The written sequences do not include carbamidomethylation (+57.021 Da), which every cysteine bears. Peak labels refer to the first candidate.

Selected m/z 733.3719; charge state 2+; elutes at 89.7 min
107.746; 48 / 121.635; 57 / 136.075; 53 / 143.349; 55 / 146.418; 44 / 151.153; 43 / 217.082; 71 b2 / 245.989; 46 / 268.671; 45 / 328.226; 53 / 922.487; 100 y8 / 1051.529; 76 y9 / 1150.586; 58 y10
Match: TDVVEGIIDAMFR
Assignment confidence: 0.90
Modified residues: none
Precursor error: +0.7 ppm
Cleavages seen: 4 of 12
Protein match: Uncharacterized protein (ASPBRDRAFT_127742, A0A1L9UGX5)
Protein positions: 452-464
Species: Aspergillus brasiliensis
Neutral mass: 1464.729 Da
Residues whose order the peaks leave open: T1-D2, G6-R13

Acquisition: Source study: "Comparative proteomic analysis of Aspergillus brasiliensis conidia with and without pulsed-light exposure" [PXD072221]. The sample analysed here came from Aspergillus brasiliensis CBS 101740. Sample conditions: strain: CBS 101740; material: conidia; treatment: untreated control; dose: 0 J/cm2. Protein digestion was performed with trypsin. Instrument of acquisition: Q Exactive HF.